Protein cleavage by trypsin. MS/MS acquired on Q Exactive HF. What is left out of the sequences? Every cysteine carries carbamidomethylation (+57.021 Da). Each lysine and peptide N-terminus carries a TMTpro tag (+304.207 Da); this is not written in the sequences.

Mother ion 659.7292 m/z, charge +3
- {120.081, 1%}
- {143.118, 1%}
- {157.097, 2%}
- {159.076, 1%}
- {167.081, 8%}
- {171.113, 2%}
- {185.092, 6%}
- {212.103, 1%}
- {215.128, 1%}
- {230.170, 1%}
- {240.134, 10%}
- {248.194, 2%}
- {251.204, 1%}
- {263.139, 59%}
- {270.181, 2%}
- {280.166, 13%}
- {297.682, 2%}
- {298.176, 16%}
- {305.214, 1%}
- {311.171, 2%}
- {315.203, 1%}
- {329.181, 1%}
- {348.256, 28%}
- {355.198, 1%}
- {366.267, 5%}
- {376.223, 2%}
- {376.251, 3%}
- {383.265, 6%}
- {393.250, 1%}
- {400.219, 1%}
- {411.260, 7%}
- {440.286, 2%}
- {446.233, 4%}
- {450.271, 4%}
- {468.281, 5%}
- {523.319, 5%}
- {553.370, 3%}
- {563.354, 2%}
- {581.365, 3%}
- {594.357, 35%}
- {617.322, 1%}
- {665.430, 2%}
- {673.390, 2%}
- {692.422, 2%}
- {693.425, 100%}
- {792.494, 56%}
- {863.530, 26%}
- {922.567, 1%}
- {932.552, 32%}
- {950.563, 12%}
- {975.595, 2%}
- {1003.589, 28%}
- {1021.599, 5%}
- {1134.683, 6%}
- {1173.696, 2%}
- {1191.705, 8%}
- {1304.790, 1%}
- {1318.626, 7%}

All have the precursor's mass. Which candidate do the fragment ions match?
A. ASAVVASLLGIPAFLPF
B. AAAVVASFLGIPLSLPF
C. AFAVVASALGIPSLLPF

C
How many b and y ions match? 4 for A, 8 for B and 14 for C.

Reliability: very strong
Ions assigned: {"imm F": 120.081, "internal AV-CO": 143.118, "internal PS-CO": 157.097, "internal AS": 159.076, "internal PS-H2O": 167.081, "internal AV": 171.113, "internal PS": 185.092, "y2": 263.139, "internal AVV": 270.181, "internal IPS-H2O": 280.166, "internal IPS": 298.176, "tag ion": 305.214, "internal VASA": 329.181, "a1": 348.256, "internal GIPS": 355.198, "y3": 376.223, "b1": 376.251, "internal IPSL": 411.260, "b2": 523.319, "b3": 594.357, "a4": 665.430, "y6": 673.390, "b4": 693.425, "b5": 792.494, "b6": 863.530, "a7": 922.567, "b7-H2O": 932.552, "b7": 950.563, "b8-H2O": 1003.589, "b8": 1021.599, "b9": 1134.683, "b10-H2O": 1173.696, "b10": 1191.705, "b11": 1304.790}